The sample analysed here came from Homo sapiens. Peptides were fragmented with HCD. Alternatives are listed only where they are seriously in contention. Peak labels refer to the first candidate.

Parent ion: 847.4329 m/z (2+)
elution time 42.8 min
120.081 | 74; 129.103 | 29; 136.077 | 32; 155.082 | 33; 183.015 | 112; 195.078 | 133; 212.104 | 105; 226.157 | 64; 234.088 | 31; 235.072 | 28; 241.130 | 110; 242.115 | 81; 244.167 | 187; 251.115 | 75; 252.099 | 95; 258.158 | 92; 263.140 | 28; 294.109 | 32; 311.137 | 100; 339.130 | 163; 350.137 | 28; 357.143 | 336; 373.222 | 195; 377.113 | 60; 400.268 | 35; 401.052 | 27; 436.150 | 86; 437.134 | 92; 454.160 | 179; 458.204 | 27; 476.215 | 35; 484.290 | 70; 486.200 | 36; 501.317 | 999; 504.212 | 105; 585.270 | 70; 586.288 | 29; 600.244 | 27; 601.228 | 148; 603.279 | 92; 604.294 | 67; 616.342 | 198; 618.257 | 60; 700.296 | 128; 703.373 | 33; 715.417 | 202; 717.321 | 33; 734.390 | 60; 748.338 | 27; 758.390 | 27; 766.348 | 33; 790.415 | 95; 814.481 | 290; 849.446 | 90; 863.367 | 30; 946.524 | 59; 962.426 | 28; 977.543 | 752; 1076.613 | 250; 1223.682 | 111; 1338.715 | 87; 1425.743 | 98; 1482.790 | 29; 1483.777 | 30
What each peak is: {"y_2": 244.167, "y_3": 400.268, "y_4": 501.317, "y_5": 616.342, "y_6": 715.417, "y_7": 814.481, "y_8": 977.543, "y_9": 1076.613, "y_10": 1223.682, "y_11": 1338.715, "y_12": 1425.743, "y_14^2": 790.415, "b_2": 212.104, "b_6": 618.257, "b_7": 717.321, "y_1-18": 129.103, "y_2-18": 226.157, "y_4-17": 484.290, "b_2-17": 195.078, "b_3-18": 251.115, "b_3-17": 252.099, "b_4-17": 339.130, "b_5-17": 454.160, "b_6-18": 600.244, "b_6-17": 601.228, "b_7-17": 700.296, "b_8-17": 863.367, "b_9-17": 962.426, "a_3": 241.130, "int. PG": 155.082, "int. PGS": 242.115, "int. TR": 258.158, "int. VY": 263.140, "int. SDF": 350.137, "int. PGSD": 357.143, "int. PGSDF": 504.212, "int. PGSDFV": 603.279, "imm. F": 120.081, "imm. Y": 136.077}
Proposed sequence: NPGSDFVYVVDTRPK (confidence 99%)
Cleavages seen: 13 of 14; Source protein: Phosphatidylinositol-3-phosphate phosphatase MTMR7 (MTMR7, Q9Y216); Measured neutral mass: 1692.851 Da; Residues whose order the peaks leave open: P14-K15